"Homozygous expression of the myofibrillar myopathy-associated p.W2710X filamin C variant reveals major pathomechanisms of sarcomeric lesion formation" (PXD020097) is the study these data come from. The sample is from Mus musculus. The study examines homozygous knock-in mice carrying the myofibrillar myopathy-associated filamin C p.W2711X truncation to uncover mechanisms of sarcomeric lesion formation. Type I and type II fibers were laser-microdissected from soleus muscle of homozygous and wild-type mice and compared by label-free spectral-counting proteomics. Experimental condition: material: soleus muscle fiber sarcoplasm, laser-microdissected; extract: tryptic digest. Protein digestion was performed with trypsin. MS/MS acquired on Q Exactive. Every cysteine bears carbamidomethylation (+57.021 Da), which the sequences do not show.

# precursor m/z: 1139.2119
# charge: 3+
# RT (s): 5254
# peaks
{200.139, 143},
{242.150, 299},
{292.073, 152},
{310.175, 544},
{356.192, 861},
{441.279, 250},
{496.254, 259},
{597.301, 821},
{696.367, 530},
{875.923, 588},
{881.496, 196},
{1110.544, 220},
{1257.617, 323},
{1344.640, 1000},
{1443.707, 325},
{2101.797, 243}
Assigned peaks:
- 242.150: b2
- 310.175: y2
- 356.192: b3
- 496.254: y3
- 597.301: y4
- 696.367: y5
- 1110.544: y9
- 1257.617: y10
- 1344.640: y11
- 1443.707: y12
Peptide matches:
1. IQNIVVSEHQSATFECEVSFDDAIVTWYK: fairly confident
Modified residues: only the fixed ones
Elemental formula: C153H227N37O50S
Monoisotopic mass: 3414.6078 Da
Precursor error: +1.8 ppm
Explained intensity: 77%
Cleavages seen: 10 of 28
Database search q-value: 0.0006
Protein's organism: Mus musculus
Order not fixed by the main ion series: I1-Q2, I4-E17, D21-I24, Y28-K29